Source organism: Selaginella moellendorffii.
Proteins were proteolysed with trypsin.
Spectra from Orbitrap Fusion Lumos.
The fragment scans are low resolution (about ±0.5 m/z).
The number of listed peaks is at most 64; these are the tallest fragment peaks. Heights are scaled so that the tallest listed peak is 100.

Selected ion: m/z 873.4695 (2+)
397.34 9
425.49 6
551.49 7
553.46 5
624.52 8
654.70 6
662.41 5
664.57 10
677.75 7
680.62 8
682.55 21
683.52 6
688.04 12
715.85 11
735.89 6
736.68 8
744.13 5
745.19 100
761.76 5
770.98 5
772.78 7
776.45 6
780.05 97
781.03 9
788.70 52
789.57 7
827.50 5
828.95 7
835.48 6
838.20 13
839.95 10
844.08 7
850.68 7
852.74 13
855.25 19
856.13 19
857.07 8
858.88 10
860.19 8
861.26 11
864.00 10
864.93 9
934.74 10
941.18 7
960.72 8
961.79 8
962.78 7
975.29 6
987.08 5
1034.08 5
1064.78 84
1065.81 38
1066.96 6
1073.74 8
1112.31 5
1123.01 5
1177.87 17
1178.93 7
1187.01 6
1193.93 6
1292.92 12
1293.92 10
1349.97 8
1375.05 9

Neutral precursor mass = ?
1744.924 Da, where the mass equals 2 times (m/z − 1.00728).

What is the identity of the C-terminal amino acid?
Residue: lysine (K).

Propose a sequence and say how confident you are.
GISPVDLPETLAGVYSK
Match confidence: 0.99
Close rivals: nothing close

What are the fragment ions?
y(14)^2 = 745.19; y(10) = 1064.78; y(15)^2 = 788.70; y(10) iso1 = 1065.81; b(7) = 682.55; y(11) = 1177.87; y(12) = 1292.92; y(12) iso1 = 1293.92; b(7)-H2O = 664.57; y(3) = 397.34; b(14) = 1349.97; y(6) = 624.52; b(6)-H2O = 551.49; y(11) iso1 = 1178.93; b(7) iso1 = 683.52; b(12) = 1193.93; y(5) = 553.46

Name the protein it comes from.
TOG domain-containing protein (SELMODRAFT_162851, D8TC20), residues 962 to 978; number of other genes with the same peptide: 1.

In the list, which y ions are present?
y3, y5, y6, y10, y11, y12, y14 and y15.